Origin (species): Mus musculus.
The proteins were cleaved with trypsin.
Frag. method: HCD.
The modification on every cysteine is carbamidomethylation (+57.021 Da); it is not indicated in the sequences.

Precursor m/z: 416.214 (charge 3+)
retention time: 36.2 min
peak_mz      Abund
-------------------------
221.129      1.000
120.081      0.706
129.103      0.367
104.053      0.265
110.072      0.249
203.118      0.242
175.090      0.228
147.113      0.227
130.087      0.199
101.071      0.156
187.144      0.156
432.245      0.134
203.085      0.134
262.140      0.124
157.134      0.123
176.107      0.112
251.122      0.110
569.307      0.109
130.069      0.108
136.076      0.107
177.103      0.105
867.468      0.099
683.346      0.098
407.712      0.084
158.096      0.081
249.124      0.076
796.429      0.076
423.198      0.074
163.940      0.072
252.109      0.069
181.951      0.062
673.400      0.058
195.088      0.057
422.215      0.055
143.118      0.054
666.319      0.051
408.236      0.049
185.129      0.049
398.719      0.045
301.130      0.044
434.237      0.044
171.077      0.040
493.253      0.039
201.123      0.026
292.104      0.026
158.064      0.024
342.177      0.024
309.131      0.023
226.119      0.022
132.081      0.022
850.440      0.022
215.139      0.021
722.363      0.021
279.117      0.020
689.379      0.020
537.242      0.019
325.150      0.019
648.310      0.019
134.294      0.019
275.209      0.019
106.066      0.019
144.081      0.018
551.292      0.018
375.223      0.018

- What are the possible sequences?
  TFMALNHGLDK
Confidence: firm

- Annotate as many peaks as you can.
  104.05 -> Imm-M | 110.07 -> Imm-H | 120.08 -> Imm-F | 129.10 -> y1-H2O | 130.09 -> y1-NH3 | 147.11 -> y1 | 157.13 -> internal AL-CO | 175.09 -> internal MA-CO | 185.13 -> internal AL | 195.09 -> internal HG | 203.09 -> internal MA | 221.13 -> a2 | 249.12 -> b2 | 251.12 -> internal FM-CO | 252.11 -> internal NH | 262.14 -> y2 | 279.12 -> internal FM | 309.13 -> internal NHG | 342.18 -> y6²⁺ | 375.22 -> y3 | 398.72 -> y7²⁺ | 422.22 -> internal LNHG | 423.20 -> internal HGLD | 432.25 -> y4 | 434.24 -> y8²⁺ | 493.25 -> b9²⁺ | 551.29 -> y5-H2O | 569.31 -> y5 | 666.32 -> y6-NH3 | 683.35 -> y6 | 796.43 -> y7 | 850.44 -> y8-NH3 | 867.47 -> y8

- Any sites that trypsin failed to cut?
  No site was missed.

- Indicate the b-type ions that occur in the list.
  b2 and b9.

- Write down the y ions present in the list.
  y1, y2, y3, y4, y5, y6, y7 and y8.